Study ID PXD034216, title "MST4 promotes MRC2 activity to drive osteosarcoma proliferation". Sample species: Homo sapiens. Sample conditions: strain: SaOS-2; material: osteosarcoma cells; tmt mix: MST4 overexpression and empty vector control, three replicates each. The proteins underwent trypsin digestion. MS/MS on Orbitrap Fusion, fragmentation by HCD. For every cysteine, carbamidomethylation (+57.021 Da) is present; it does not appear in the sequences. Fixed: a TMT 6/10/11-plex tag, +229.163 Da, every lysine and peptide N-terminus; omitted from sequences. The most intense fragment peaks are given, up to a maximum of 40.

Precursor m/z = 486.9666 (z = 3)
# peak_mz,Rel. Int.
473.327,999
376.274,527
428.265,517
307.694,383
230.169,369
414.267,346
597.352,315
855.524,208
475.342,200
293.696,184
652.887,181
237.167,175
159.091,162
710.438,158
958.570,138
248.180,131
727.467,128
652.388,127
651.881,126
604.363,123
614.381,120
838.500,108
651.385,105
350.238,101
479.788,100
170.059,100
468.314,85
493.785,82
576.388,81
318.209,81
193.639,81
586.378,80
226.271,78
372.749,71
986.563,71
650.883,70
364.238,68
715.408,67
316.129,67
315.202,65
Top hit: RVEIQMPK
Match probability: 99%
Competing matches: none
PTMs: only the fixed ones; Molecular formula: C59[13C]8H117N15[15N]2O16S; Calculated mass: 1457.8794 Da; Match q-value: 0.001; Protein: Septin-9 (SEPTIN9, Q9UHD8); Location: 187-194; Species: Homo sapiens; Residues whose order the peaks leave open: V2-E3
Fragment ions: 376.274 -> y1+ | 473.327 -> y2+ | 237.167 -> y2++ | 604.363 -> y3+ | 193.639 -> b1++ | 614.381 -> b3+ | 307.694 -> b3++ | 727.467 -> b4+ | 364.238 -> b4++ | 855.524 -> b5+ | 428.265 -> b5++ | 986.563 -> b6+ | 493.785 -> b6++ | 468.314 -> b2-NH3+ | 597.352 -> b3-NH3+ | 710.438 -> b4-NH3+ | 838.500 -> b5-NH3+ | 958.570 -> a6+ | 230.169 -> intact tag